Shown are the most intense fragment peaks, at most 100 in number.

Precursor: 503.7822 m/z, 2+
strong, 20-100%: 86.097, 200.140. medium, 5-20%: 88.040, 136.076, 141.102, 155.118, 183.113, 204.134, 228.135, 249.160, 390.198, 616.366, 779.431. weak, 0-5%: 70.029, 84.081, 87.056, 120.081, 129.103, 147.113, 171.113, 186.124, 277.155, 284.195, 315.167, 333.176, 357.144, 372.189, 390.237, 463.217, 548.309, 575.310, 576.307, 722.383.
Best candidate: NIYILGEGK (0.99)
Error: +0.3 ppm
Share of listed intensity explained: 83%
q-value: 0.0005
Protein: Bifunctional DNA-directed RNA polymerase subunit beta-beta' (rpoBC, Q9ZK23)
Protein positions: 745-753
Precursor neutral mass: 1005.550 Da
Assignments:
imm K-17 84.081
imm L/I 86.097
a1 87.056
y1-18 129.103
imm Y 136.076
y1 147.113
internal LG 171.113
y2-18 186.124
a2 200.140
y2 204.134
b2 228.135
internal IY-28 249.160
internal IY 277.155
internal ILG 284.195
y3-18 315.167
y3 333.176
y4-18 372.189
y4 390.198
internal IYI 390.237
y6 616.366
y7 779.431

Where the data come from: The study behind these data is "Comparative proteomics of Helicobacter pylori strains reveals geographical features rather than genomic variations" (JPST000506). The sample: organism: Helicobacter pylori. The proteins had been digested by trypsin.